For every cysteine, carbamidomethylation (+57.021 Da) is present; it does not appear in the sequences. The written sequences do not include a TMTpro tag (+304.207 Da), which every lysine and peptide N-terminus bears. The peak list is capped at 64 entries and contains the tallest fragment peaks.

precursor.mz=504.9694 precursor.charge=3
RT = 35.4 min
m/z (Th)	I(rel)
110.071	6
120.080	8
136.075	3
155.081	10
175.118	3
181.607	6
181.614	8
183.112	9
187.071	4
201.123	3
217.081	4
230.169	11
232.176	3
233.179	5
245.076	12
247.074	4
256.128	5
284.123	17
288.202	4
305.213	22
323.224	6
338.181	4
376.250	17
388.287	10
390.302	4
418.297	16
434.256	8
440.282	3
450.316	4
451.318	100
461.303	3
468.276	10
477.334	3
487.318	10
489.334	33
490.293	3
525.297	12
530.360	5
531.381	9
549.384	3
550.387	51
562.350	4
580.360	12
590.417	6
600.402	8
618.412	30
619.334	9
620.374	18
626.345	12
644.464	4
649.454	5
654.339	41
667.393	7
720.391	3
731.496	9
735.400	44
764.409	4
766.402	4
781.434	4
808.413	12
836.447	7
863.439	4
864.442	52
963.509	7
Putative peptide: ALMDEVVK (99%)
Elemental formula: C55[13C]14H119N11[15N]4O19S | Precursor error: -1.0 ppm | Matched intensity: 49% | Bonds covered: 7 of 7 | From protein: Phosphoglycerate kinase 1 (PGK1, P00558) | Order not shown by the fragments: none
Peak identities:
int DE-CO: 217.081
int DE: 245.076
int MD: 247.074
cleaved tag: 305.213
b1: 376.250
y1: 451.318
b2: 489.334
y2: 550.387
b3: 620.374
y3: 649.454
b4: 735.400
a5: 836.447
b5: 864.442
b6: 963.509

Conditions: Sample origin: Homo sapiens. Conditions of this sample: material: Merkel cell carcinoma cells. Peptides were generated by digestion with trypsin. Fragment spectra were generated by HCD and measured on Orbitrap Eclipse.